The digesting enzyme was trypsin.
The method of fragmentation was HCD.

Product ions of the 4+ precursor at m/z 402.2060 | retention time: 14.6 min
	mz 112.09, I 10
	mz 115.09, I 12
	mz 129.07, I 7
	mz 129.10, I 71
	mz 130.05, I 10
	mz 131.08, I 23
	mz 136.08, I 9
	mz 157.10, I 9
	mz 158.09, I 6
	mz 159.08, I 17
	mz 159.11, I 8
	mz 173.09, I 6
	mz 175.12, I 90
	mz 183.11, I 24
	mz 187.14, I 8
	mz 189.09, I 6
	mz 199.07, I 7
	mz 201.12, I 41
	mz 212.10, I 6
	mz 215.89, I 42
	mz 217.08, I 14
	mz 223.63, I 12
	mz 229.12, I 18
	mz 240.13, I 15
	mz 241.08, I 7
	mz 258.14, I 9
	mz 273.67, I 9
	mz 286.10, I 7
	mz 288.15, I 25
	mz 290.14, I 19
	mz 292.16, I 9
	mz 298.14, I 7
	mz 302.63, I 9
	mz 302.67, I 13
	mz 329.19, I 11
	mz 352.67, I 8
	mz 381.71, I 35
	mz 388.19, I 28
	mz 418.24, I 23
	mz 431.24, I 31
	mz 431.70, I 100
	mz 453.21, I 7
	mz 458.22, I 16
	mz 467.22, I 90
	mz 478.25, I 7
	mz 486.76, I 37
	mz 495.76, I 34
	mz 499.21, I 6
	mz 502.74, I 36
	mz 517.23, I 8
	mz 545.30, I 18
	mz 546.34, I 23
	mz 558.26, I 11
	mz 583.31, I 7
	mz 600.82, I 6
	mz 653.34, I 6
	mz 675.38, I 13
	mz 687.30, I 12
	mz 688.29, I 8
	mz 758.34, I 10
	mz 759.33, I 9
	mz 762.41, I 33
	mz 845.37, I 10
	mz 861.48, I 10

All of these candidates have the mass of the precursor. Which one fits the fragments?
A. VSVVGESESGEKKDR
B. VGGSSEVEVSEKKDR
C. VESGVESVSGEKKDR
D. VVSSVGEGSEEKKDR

VGGSSEVEVSEKKDR, labeled B. Compare the matched b and y ions: 6 for A, 16 for B, 7 for C and 6 for D.

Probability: 0.99
Fragment matches: 112.09: immonium R-NH3, 129.10: a2, 157.10: b2, 158.09: y1-NH3, 175.12: y1, 189.09: SE-CO internal, 199.07: SE-H2O internal, 201.12: EV-CO internal, 217.08: SE internal, 229.12: EV internal, 240.13: EK-H2O internal, 258.14: EK internal, 273.67: y4^2, 290.14: y2, 329.19: y5-H2O^2, 381.71: y6^2, 388.19: b5, 418.24: y3, 431.24: y7^2, 486.76: y8-H2O^2, 495.76: y8^2, 499.21: b6-H2O, 517.23: b6, 545.30: y9^2, 546.34: y4, 600.82: y10-H2O^2, 653.34: y11^2, 675.38: y5, 762.41: y6, 861.48: y7